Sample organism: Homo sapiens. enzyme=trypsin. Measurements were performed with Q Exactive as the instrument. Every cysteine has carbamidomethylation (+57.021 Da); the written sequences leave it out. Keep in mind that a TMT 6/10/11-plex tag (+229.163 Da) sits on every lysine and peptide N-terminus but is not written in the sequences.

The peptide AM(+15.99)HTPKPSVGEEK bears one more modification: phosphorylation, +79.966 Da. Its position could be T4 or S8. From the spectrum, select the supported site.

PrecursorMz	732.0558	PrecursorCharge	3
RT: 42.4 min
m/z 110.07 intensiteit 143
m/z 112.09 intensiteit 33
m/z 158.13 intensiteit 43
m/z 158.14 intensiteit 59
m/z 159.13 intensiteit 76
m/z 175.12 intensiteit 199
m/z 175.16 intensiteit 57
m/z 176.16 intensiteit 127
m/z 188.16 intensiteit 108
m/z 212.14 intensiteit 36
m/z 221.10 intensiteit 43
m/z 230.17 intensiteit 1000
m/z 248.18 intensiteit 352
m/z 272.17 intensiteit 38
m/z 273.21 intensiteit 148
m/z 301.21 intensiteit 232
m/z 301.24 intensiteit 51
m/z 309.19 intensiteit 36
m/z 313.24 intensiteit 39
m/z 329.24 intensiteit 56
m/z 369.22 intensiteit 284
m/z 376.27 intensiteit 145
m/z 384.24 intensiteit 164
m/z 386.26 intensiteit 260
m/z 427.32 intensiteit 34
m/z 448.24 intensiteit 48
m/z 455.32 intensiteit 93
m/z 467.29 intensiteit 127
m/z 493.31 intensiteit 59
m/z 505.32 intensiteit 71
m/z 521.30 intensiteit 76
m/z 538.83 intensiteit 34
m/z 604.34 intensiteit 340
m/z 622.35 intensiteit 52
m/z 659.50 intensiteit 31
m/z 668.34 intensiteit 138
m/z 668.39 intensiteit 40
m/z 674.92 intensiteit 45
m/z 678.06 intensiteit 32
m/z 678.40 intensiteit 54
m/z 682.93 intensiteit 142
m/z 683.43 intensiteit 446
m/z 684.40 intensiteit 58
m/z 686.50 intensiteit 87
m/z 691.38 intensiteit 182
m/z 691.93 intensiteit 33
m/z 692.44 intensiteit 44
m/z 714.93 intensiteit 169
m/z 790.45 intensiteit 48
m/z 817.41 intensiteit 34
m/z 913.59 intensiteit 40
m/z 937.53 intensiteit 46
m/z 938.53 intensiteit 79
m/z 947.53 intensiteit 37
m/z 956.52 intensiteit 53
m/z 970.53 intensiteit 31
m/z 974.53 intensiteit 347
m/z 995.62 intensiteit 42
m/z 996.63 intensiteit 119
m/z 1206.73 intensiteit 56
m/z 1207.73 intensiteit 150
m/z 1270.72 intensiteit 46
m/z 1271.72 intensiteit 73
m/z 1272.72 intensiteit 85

Putting the modification on T4 matches y9++ at 714.93 and y7 at 974.53; putting it on S8 does not. T4 bears the modification, and the peptide is AM(+15.99)HT(+79.97)PKPSVGEEK.

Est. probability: 99%
Assignments: imm(H) = 110.07 | intact tag = 230.17 | a1 = 273.21 | b1 = 301.21 | y1 = 376.27 | b2-CH4SO = 384.24 | b2 = 448.24 | y2 = 505.32 | b3-CH4SO = 521.30 | b4-H3PO4 = 668.34 | y4 = 691.38 | y9++ = 714.93 | y5 = 790.45 | y7-H2O = 956.52 | y7 = 974.53